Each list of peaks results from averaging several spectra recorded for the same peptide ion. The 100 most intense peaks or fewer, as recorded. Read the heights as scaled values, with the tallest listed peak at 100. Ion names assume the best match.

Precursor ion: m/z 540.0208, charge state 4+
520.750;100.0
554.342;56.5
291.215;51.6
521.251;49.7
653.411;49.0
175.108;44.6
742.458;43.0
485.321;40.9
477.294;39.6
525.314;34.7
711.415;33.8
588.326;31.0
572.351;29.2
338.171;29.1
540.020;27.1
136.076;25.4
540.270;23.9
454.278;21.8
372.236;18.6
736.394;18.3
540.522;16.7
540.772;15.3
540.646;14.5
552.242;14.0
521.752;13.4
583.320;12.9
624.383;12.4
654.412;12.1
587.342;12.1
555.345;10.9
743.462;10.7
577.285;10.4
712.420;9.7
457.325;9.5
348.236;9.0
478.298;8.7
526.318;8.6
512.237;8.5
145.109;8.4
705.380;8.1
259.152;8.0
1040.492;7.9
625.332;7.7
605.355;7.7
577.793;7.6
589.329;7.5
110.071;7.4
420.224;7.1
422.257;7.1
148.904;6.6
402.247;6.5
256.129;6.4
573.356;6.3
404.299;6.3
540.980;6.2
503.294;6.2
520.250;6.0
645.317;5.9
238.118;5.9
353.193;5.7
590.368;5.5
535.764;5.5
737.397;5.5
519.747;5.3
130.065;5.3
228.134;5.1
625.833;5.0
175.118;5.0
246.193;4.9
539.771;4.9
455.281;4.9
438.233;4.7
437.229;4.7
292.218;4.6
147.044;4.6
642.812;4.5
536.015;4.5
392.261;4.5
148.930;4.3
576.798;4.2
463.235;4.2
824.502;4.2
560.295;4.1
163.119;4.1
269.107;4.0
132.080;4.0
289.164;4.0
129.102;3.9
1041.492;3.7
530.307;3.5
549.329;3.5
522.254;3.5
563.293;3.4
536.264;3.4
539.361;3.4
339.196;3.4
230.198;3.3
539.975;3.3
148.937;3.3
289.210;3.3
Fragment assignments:
y1	291.215
y2	477.294
y3	605.355
y4	736.394
y5 2+	437.229
y9 2+	645.317
b3 2+	289.164
b4	705.380
b4 2+	353.193
b6 2+	463.235
b7	1040.492
b7 2+	520.750
b9 2+	642.812
y3-H2O	587.342
y3-NH3	588.326
b3-NH3	560.295
b7-NH3 2+	512.237
a3	549.329
parent-NH3 4+	535.764
parent 4+	540.020
Imm-H	110.071
Imm-Y	136.076
intact tag	145.109
y1 isotope	292.218
y2 isotope	478.298
b7 2+ isotope	521.251
b7 2+ 2nd isotope	521.752
b7 2+ 3rd isotope	522.254
parent-NH3 4+ isotope	536.015
parent-NH3 4+ 2nd isotope	536.264
parent 4+ isotope	540.270
parent 4+ 2nd isotope	540.522
parent 4+ 3rd isotope	540.772
y3-NH3 isotope	589.329
y4 isotope	737.397
b7 isotope	1041.492
Candidates:
1. (+144.10)-RFEQYGDIMHMQWK(+144.10) | very strong, 99%
Mods: an iTRAQ 4-plex tag on the N-terminus and an iTRAQ 4-plex tag on K14 | Molecular formula: C92[13C]6H145N25[15N]2O24S2 | Cleavages seen: 10 of 13 | Order taken from the database: R1-E3, I8-M9

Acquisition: The sample originates from Plasmodium falciparum. The peptide ions were fragmented by HCD.